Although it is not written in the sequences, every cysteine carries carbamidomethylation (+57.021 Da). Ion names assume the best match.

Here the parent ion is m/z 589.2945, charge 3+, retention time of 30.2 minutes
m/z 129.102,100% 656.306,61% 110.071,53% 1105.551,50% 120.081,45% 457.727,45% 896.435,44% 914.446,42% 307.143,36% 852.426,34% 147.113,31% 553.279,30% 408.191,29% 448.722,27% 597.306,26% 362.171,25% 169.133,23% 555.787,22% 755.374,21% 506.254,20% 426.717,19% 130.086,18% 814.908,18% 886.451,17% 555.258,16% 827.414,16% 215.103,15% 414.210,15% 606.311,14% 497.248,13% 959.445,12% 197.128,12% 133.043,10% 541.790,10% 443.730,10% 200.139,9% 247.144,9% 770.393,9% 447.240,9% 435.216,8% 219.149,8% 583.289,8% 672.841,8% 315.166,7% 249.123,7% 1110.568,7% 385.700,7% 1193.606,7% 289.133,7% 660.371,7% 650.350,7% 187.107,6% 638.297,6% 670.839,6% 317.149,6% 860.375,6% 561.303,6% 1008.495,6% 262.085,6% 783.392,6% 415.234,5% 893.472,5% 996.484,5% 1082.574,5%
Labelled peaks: 147.113 y1+; 307.143 y2+; 408.191 y3+; 555.258 y4+; 656.306 y5+; 755.374 y6+; 852.426 y7+; 426.717 y7++; 996.484 y9+; 814.908 y14++; 770.393 b6+; 385.700 b6++; 827.414 b7+; 414.210 b7++; 914.446 b8+; 457.727 b8++; 506.254 b9++; 1110.568 b10+; 555.787 b10++; 606.311 b11++; 129.102 y1-H2O+; 130.086 y1-NH3+; 289.133 y2-H2O+; 638.297 y5-H2O+; 896.435 b8-H2O+; 448.722 b8-H2O++; 497.248 b9-H2O++; 1193.606 b11-H2O+; 597.306 b11-H2O++; 670.839 b12-H2O++; 886.451 a8+; 1082.574 a10+; 583.289 p-H2O+++; 169.133 int(PV-CO); 197.128 int(PV); 249.123 int(TF); 262.085 int(TC); 110.071 Imm-H; 120.081 Imm-F; 133.043 Imm-C(cam)
Peptide: HFRVTEGSPVTFTCK
Chance of being right: 99%
Lower-ranked matches: none close
Elemental formula: C78H120N22O23S | Mass error: -0.0 ppm | Explained intensity: 77% | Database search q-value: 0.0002 | Organism: Homo sapiens | Measured neutral mass: 1764.862 Da | Residues whose order the peaks leave open: F2-E6

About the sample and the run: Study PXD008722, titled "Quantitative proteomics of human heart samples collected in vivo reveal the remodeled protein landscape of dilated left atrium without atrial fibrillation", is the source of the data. Derived from Homo sapiens. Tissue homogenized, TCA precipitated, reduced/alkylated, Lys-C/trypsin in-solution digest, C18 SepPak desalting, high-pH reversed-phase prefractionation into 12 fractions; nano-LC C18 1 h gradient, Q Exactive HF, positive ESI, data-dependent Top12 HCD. The sample: material: right atrium biopsy; clinical group: mitral valve regurgitation; fraction: 1. Proteins were proteolysed with trypsin. Method used for fragmentation: HCD.